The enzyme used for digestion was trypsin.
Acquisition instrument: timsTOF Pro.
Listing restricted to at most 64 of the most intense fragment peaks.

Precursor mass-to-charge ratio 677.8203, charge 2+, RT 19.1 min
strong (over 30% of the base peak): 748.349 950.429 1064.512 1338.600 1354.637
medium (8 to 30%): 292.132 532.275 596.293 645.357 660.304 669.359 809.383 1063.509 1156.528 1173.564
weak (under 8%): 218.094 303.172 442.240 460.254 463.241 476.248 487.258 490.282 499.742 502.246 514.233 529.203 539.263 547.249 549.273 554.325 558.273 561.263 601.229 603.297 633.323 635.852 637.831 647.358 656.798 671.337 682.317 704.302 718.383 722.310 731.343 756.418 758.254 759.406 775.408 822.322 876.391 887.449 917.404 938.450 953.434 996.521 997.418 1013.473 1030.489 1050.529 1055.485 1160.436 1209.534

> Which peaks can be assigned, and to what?
532.275 -> y5; 633.323 -> y6 +T; 748.349 -> y7 +D; 950.429 -> y8 +W(+15.99); 1063.509 -> y9 +I; 596.293 -> y10^2 +Q; 292.132 -> b2 +YQ; 722.310 -> b5 +IW(+15.99)D; 1173.564 -> y10-18; 704.302 -> b5-18; 876.391 -> b7-18; 1354.637 -> precursor

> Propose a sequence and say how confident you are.
YQIW(+15.99)DTAGQEK - 90%

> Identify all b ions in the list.
b2 and b5.

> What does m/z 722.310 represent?
m/z 722.310 is labelled b5, which refers to the first 5 residues (YQIWD), charge 1+.

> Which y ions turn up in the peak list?
y5, y6, y7, y8, y9 and y10.

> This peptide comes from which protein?
Uncharacterized protein (L915_04619, W2JG02), residues 107 to 117 (other genes whose proteins hold it: 2).